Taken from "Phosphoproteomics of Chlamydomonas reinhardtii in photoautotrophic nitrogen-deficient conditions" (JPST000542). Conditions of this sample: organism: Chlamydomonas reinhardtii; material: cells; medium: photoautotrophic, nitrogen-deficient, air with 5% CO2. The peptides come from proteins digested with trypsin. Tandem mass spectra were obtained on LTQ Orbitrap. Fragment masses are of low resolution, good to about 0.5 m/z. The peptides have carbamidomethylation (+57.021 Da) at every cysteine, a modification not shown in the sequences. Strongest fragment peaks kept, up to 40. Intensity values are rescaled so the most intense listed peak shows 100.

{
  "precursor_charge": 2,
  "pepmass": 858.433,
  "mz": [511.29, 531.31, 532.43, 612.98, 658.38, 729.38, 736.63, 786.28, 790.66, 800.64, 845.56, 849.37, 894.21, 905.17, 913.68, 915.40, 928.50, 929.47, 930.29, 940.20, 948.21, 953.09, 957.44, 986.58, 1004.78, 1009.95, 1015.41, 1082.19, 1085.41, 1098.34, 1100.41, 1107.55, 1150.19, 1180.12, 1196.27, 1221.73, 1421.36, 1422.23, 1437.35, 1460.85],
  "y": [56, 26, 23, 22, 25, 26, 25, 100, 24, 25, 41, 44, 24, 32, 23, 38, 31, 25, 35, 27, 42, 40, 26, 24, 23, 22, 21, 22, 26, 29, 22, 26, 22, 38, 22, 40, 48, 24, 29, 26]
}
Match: ALASISSASAAGAFSYNK, probability 90%
PTMs: none; Elemental formula: C75H118N20O26; Calculated monoisotopic mass: 1714.8526 Da; Share of listed intensity explained: 27%; Bond coverage: 7 of 17; Order taken from the database: A1-A3, S4-A8, S15-K18
Peak labels:
  786.28 y7+
  511.29 y4+
  849.37 parent-H2O++
  928.50 y9+
  729.38 y6+
  1460.85 y15+
  658.38 y5+
  1015.41 y10+